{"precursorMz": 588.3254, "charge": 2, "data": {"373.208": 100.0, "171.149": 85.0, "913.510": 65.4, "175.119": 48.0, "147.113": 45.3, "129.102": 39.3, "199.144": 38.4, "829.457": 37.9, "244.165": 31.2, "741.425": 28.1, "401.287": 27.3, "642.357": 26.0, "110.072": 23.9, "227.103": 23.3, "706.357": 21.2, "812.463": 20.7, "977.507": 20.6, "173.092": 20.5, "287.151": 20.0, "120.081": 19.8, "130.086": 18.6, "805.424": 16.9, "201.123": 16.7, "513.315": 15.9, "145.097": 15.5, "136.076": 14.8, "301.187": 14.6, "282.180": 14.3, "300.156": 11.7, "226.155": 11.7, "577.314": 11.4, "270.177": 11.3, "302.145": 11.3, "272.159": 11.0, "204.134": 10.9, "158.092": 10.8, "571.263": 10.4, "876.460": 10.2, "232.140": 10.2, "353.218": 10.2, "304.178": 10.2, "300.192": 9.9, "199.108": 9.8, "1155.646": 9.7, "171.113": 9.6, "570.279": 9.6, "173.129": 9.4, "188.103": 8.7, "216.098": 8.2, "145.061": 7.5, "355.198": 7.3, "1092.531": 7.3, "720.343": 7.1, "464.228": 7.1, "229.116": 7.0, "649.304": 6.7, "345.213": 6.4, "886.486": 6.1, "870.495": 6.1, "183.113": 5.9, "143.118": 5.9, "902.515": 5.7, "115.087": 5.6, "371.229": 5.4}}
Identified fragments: y(1) +R at 175.12 | y(4) +M(+15.99)AA at 464.23 | y(5) +L at 577.31 | y(6) +E at 706.36 | y(7) +V at 805.42 | y(8) +A at 876.46 | y(9) +T at 977.51 | b(2) +VV at 199.14 | b(3) +T at 300.19 | b(4) +A at 371.23 | y(1)-NH3 at 158.09 | y(5)-CH4SO at 513.32 | y(6)-CH4SO at 642.36 | y(7)-CH4SO at 741.43 | y(8)-CH4SO at 812.46 | y(9)-CH4SO at 913.51 | b(3)-H2O at 282.18 | b(4)-H2O at 353.22 | a(2) at 171.15 | int(VTA) at 272.16 | int(AVE) at 300.16
Possible identities:
* VVTAVELM(+15.99)AAR (0.99)
Modifications: oxidation on M8 | Error: -1.5 ppm | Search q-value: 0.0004 | Measured neutral mass: 1174.636 Da | Residues the ladder does not order: M8-A10

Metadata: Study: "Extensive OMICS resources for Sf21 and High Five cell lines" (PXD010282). Species listed for the study: Spodoptera frugiperda and Trichoplusia ni. Recorded for this sample: strain: Sf21; material: cells; extract: tryptic peptides, high pH reversed-phase prefractionated; method: MaxQuant Andromeda peak list, HCD FTMS. The protease here was trypsin. Note that fragments of known charge are reported as if singly charged.